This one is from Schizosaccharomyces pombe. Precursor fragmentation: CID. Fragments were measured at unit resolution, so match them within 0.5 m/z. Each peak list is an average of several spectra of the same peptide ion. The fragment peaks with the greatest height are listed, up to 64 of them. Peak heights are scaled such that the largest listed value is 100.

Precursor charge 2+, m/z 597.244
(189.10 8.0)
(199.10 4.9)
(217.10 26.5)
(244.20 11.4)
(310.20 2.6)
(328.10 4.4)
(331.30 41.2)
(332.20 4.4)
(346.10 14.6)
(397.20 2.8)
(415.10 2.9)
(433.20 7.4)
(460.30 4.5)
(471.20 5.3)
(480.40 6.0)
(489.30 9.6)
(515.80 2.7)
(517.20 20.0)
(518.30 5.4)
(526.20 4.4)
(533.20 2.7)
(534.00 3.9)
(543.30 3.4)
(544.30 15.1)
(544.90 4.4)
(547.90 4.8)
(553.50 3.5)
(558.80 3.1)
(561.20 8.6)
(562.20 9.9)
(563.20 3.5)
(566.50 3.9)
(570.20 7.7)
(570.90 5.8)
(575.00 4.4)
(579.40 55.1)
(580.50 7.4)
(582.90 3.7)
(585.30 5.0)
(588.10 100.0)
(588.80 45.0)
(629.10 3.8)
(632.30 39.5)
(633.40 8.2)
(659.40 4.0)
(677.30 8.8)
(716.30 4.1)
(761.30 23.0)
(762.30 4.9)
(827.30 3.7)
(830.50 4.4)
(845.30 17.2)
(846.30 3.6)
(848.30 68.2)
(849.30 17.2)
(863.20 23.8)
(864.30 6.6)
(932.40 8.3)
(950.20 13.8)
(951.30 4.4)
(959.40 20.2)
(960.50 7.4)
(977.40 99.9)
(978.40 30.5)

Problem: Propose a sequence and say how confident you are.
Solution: SEESEDGESPK
Reliability: 99%

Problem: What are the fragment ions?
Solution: y2 at 244.20, y3 at 331.30, y4 at 460.30, y5 at 517.20, y6 at 632.30, y7 at 761.30, y8 at 848.30, y9 at 977.40, y9++ at 489.30, b2 at 217.10, b3 at 346.10, b4 at 433.20, b5 at 562.20, b6 at 677.30, b8 at 863.20, b9 at 950.20, y9-H2O at 959.40, b2-H2O at 199.10, b3-H2O at 328.10, b4-H2O at 415.10, b7-H2O at 716.30, b8-H2O at 845.30, b9-H2O at 932.40, a2 at 189.10, parent-H2O++ at 588.10, y5 13C at 518.30, b5 13C at 563.20, y6 13C at 633.40, y7 13C at 762.30, b8-H2O 13C at 846.30, y8 13C at 849.30, b8 13C at 864.30, b9 13C at 951.30, y9-H2O 13C at 960.50, y9 13C at 978.40